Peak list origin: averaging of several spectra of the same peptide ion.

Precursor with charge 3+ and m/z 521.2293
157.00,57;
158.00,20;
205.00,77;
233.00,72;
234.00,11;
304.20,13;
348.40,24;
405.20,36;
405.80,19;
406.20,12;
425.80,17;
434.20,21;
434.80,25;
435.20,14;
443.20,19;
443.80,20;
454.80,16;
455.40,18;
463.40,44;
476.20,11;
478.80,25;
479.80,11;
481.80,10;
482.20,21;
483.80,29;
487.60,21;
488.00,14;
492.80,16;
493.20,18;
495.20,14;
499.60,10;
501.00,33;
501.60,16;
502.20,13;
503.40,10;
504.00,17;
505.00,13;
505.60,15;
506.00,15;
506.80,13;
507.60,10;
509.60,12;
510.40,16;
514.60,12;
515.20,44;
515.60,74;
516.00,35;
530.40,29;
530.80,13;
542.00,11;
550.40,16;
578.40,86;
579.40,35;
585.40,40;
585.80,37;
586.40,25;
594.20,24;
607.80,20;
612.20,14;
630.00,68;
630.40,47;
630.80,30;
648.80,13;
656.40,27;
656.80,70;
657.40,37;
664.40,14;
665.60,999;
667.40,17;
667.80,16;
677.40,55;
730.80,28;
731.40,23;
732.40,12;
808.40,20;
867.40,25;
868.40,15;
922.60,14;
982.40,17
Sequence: TMAAQHNMVDDGSGK
Estimated probability: 0.99
PTMs: none; Monoisotopic mass: 1560.6661 Da; Share of listed intensity explained: 46%
Ion assignments:
- y(4), 348.40
- y(5), 463.40
- y(10)^2, 530.40
- y(6), 578.40
- y(6) iso1, 579.40
- b(11)^2, 607.80
- y(12)^2, 630.00
- y(13)^2, 665.60
- y(7), 677.40
- y(8), 808.40

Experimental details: The sample was taken from Danio rerio. Fragment ions were generated by CID. Fragments were measured at unit resolution, so match them within 0.5 m/z.